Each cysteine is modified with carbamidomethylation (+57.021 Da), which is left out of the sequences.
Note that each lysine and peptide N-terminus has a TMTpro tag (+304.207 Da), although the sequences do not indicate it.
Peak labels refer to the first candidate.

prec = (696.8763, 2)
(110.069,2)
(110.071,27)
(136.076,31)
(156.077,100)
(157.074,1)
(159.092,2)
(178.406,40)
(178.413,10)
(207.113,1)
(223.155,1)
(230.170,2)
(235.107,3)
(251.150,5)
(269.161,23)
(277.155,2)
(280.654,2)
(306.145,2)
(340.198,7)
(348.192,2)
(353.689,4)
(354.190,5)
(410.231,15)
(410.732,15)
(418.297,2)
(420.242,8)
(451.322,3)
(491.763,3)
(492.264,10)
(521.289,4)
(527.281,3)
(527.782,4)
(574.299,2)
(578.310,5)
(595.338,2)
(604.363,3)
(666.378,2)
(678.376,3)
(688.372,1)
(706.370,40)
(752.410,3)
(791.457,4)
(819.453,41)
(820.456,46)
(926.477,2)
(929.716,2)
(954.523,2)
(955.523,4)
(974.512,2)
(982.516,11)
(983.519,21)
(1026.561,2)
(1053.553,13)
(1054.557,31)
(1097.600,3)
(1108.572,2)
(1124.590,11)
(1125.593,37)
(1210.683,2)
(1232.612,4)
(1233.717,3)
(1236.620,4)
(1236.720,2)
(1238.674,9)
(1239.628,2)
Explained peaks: 110.071 Imm-H, 136.076 Imm-Y, 156.077 y1+, 207.113 internal YA-CO, 235.107 internal YA, 251.150 y2-H2O+, 269.161 y2+, 277.155 internal LY, 306.145 internal YAA, 340.198 y3+, 348.192 internal LYA, 420.242 b1+, 521.289 b2+, 574.299 y5+, 578.310 b3+, 678.376 a4+, 706.370 b4+, 791.457 a5+, 819.453 b5+, 954.523 a6+, 982.516 b6+, 1053.553 b7+, 1124.590 b8+
Candidates: {"DTGQLYAALH": "99%"}
Mods: only the fixed ones
Chemical formula: C56[13C]7H98N14[15N]2O19
Calculated monoisotopic mass: 1391.7370 Da
Precursor error: +0.8 ppm
Share of listed intensity explained: 53%
Cleavages seen: 9 of 9
Observed mass: 1391.738 Da
Residues the ladder does not order: none

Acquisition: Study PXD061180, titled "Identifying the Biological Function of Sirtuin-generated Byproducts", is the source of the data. The sample was prepared from Homo sapiens. Sample details: strain: HCT116; material: cell lysate; extract: soluble fraction after 48-58 °C heat gradient; multiplexed treatments: water control, O-acetyl-ADP-ribose, ADP-ribose, nicotinamide, NAD, AMP (1 mM each). Protease used: trypsin. Fragmentation: HCD; instrument: Orbitrap Fusion Lumos.